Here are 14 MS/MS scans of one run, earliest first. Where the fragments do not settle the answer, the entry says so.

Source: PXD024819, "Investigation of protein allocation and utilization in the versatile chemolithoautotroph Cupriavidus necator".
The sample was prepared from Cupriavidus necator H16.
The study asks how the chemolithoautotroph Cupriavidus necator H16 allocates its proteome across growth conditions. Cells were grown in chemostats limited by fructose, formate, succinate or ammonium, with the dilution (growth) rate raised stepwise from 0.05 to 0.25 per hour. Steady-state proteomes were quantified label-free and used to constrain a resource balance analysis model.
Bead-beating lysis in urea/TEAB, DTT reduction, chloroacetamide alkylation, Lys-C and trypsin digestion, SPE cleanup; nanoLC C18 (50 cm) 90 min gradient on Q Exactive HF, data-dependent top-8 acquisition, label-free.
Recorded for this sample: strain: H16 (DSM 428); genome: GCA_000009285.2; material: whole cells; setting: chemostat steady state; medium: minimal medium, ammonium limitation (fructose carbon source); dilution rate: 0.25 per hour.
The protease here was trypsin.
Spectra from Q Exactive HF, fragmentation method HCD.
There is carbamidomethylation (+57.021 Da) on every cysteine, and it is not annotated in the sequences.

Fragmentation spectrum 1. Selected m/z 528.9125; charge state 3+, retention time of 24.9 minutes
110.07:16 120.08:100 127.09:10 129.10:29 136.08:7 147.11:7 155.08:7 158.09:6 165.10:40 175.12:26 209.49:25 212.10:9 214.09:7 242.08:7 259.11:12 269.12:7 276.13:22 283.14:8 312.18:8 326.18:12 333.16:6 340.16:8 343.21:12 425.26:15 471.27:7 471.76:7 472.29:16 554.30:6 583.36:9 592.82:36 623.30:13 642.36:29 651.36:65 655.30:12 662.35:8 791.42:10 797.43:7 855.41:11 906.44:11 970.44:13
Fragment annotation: -
Possible peptides: not identified

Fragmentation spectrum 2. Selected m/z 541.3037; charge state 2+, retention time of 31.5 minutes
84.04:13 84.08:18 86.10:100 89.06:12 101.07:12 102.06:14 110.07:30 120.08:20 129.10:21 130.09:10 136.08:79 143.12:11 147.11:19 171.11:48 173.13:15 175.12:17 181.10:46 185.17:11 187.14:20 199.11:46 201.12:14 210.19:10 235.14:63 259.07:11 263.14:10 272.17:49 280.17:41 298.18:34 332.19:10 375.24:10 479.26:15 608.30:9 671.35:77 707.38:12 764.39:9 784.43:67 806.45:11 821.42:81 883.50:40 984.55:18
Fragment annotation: y1 175.12 | y2 272.17 | y6 671.35 | y7 784.43 | y8 883.50 | y9 984.55 | b2 199.11 | b3 298.18 | b2-H2O 181.10 | b3-H2O 280.17 | a2 171.11 | internal-TV-CO 173.13 | internal-TV 201.12 | immonium E-H2O 84.04 | immonium L/I 86.10 | immonium E 102.06
Possible peptides:
#1 PTVLGNVEPR - 90%
Molecular formula: C47H80N14O15
Error: +0.1 ppm
Bonds covered: 6 of 9
Residues the ladder does not order: G5-E8

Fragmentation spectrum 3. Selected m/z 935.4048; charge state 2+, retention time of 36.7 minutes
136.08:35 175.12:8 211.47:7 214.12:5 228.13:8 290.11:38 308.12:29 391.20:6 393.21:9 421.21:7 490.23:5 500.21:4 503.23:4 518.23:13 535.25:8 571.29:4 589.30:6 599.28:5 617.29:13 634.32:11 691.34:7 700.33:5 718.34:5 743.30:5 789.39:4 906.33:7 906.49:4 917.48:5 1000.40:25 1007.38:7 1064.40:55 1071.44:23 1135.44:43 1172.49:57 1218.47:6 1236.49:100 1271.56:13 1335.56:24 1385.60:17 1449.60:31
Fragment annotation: -
Possible peptides: none found

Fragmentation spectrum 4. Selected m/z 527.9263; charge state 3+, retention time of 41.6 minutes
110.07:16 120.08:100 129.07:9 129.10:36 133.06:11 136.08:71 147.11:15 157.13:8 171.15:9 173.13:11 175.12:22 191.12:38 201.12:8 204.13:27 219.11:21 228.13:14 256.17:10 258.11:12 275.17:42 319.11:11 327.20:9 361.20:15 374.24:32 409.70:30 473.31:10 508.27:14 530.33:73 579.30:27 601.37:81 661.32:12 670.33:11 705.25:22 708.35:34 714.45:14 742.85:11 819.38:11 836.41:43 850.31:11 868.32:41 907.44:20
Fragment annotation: -
Possible peptides: none found
Several fragments fit a peptide of similar m/z: FAQEAFWR, charge 2, m/z 527.76; its peaks: y1 175.12 | b2 219.11 | y2 361.20 | y3 508.27 | y4 579.30 | y5 708.35 | y6 836.41 | y7 907.44

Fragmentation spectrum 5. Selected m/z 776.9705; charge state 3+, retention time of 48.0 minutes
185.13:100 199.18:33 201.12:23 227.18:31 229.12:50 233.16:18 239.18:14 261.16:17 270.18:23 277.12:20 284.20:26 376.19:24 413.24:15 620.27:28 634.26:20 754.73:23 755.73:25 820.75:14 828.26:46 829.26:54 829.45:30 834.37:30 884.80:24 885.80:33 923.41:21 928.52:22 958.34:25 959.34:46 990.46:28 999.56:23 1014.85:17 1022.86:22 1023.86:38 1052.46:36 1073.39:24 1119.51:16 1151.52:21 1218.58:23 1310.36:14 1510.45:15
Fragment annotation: -
Possible peptides: unassigned

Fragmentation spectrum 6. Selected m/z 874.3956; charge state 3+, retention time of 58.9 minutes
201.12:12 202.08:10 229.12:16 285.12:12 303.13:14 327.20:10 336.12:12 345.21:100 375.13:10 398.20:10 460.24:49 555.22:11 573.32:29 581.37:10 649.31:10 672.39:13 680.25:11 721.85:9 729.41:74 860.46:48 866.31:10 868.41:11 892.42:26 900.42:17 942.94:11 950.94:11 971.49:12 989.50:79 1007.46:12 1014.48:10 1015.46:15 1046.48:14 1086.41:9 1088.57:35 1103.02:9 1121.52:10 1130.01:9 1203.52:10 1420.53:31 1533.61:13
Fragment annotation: -
Possible peptides: not identified

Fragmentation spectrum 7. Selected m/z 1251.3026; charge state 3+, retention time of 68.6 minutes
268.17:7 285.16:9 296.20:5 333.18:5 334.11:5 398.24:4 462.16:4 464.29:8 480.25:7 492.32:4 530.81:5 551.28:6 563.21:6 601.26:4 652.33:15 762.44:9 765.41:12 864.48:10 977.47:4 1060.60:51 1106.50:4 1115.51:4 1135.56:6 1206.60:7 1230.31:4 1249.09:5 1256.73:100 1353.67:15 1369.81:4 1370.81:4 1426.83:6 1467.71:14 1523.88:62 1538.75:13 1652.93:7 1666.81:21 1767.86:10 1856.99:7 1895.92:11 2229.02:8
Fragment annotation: -
Possible peptides: unknown

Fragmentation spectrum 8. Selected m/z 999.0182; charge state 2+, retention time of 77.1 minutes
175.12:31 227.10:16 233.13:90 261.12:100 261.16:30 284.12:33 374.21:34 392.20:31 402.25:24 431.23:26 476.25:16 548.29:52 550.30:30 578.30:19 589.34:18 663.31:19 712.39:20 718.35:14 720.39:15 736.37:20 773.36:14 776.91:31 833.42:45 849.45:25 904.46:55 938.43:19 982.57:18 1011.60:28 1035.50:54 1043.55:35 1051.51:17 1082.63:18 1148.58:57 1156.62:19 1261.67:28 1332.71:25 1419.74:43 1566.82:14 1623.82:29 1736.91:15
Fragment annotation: -
Possible peptides: no reliable match

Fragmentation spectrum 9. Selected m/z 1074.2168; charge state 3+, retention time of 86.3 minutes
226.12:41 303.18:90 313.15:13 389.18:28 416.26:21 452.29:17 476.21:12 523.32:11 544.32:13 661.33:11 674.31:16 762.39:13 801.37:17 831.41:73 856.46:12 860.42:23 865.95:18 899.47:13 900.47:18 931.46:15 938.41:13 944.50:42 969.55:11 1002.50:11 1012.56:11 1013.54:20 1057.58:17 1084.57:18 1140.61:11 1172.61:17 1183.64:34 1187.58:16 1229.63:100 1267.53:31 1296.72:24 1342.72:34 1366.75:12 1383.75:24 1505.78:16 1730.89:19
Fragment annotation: -
Possible peptides: no peptide assigned

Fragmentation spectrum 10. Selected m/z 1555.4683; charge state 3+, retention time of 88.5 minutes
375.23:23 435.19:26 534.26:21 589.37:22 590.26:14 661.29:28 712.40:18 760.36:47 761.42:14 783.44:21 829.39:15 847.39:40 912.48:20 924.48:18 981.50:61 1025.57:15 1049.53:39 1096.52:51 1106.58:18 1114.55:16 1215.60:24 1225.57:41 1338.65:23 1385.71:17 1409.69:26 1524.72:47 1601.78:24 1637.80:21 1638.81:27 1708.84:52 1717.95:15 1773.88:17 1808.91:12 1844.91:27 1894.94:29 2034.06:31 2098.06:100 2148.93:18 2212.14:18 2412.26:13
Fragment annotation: -
Possible peptides: unassigned

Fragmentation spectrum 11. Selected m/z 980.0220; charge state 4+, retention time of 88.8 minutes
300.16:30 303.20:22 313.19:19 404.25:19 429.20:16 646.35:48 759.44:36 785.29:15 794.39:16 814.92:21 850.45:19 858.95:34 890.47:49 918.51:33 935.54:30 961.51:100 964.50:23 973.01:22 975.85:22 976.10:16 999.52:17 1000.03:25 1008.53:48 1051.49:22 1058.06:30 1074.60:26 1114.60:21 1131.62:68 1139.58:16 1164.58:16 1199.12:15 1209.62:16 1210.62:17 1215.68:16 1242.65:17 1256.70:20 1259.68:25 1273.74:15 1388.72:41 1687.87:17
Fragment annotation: -
Possible peptides: unknown

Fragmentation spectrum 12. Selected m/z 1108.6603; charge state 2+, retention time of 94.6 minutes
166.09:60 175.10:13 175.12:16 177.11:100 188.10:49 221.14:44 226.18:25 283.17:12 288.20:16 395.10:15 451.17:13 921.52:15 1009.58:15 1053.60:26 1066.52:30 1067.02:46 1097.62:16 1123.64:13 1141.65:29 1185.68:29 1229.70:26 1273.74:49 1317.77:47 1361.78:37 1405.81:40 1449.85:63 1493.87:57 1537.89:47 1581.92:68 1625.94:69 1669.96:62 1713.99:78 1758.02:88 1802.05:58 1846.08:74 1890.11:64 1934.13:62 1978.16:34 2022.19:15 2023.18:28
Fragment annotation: -
Possible peptides: none found

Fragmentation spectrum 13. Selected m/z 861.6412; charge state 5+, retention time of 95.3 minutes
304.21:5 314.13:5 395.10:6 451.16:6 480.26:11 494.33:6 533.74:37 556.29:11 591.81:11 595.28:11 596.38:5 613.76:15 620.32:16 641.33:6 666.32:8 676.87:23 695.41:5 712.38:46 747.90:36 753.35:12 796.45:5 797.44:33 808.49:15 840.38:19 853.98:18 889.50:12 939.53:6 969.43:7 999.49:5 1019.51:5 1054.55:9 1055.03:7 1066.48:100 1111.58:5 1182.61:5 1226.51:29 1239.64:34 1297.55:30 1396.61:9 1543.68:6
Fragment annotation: -
Possible peptides: no reliable match

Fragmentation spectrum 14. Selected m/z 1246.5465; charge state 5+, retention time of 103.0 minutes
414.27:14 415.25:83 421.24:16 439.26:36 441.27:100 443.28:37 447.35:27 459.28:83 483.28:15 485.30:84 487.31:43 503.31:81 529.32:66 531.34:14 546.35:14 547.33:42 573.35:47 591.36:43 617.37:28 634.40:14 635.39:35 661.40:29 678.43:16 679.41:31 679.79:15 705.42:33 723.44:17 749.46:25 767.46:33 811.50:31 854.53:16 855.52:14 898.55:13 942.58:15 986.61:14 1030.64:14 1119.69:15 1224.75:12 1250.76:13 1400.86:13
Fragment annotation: -
Possible peptides: unassigned